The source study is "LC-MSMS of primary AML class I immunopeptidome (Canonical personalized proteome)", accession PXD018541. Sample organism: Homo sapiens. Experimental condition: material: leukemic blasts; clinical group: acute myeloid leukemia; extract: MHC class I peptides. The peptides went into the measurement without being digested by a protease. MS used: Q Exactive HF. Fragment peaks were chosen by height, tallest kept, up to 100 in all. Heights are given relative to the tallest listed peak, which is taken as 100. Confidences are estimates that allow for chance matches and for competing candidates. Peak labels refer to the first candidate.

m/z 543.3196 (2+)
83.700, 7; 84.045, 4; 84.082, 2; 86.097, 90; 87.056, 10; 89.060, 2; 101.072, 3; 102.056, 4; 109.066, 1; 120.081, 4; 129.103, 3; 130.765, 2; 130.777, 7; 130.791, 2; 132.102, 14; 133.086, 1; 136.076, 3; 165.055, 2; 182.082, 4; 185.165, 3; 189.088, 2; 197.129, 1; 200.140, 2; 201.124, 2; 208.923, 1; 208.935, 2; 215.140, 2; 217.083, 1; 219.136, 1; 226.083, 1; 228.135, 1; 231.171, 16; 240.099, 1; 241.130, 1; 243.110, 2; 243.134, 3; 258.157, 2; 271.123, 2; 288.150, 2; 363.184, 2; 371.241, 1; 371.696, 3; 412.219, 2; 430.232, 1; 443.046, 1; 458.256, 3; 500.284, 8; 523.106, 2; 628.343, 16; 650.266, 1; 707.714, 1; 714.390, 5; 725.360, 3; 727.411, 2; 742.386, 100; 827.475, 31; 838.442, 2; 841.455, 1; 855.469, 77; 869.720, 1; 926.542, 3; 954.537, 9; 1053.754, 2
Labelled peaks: 132.102 -> y1 +L | 231.171 -> y2 +V | 258.157 -> b2 +TR | 371.241 -> b3 +I | 500.284 -> b4 +E | 628.343 -> b5 +Q | 742.386 -> b6 +N | 371.696 -> b6(2+) | 855.469 -> b7 +L | 954.537 -> b8 +V | 241.130 -> b2-NH3 | 725.360 -> b6-NH3 | 363.184 -> b6-NH3(2+) | 838.442 -> b7-NH3 | 714.390 -> a6 | 827.475 -> a7 | 926.542 -> a8 | 200.140 -> internal NL-CO | 215.140 -> internal IE-CO | 228.135 -> internal NL | 243.110 -> internal QN | 243.134 -> internal IE | 84.045 -> imm(E-H2O) | 86.097 -> imm(L/I) | 87.056 -> imm(N) | 101.072 -> imm(Q) | 102.056 -> imm(E)
Hits:
1. TRIEQNLVL 99%
PTMs: none | Elemental formula: C47H84N14O15 | Calculated monoisotopic mass: 1084.6241 Da | Error: +0.5 ppm | Intensity explained: 84% | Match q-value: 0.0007 | Protein: Cullin-9 (CUL9, Q8IWT3) | Residues: 2103-2111 | Measured neutral mass: 1084.625 Da